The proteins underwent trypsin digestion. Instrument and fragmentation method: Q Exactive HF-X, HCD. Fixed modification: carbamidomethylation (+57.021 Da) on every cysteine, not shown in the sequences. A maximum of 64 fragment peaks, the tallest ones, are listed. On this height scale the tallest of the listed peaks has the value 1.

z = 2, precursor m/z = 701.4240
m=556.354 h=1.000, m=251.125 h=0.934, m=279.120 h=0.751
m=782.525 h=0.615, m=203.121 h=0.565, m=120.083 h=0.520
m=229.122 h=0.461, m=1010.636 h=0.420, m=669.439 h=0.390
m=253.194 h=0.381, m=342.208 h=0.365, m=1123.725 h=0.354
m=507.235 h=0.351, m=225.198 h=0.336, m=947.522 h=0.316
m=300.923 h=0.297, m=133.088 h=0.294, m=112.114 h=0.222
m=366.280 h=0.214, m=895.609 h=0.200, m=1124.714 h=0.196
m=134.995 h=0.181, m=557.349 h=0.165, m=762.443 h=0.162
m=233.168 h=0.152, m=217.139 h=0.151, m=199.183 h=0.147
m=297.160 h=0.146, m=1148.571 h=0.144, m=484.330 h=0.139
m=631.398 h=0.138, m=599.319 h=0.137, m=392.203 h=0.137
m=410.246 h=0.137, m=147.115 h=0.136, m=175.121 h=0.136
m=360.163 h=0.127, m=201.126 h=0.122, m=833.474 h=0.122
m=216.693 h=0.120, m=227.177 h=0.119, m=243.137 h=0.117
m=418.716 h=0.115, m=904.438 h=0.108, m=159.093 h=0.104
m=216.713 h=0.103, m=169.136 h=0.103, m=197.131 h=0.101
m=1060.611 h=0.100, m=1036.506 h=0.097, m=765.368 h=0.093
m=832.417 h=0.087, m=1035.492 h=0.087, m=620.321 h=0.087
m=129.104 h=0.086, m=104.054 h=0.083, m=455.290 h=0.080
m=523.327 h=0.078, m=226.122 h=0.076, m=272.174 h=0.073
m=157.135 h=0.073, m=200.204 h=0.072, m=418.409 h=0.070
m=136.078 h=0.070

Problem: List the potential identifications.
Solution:
1. FMLDIILPQAIK, high, 99%

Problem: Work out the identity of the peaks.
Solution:
556.354,y5
251.125,a2
279.120,b2
782.525,y7
120.083,imm F
229.122,LD internal
1010.636,y9
669.439,y6
342.208,LDI internal
1123.725,y10
507.235,b4
895.609,y8
199.183,II-CO internal
297.160,PQA internal
392.203,b3
410.246,LPQA internal
147.115,y1
360.163,MLD internal
201.126,LD-CO internal
227.177,II internal
620.321,b5
129.104,y1-H2O
104.054,imm M
455.290,LDII internal
226.122,PQ internal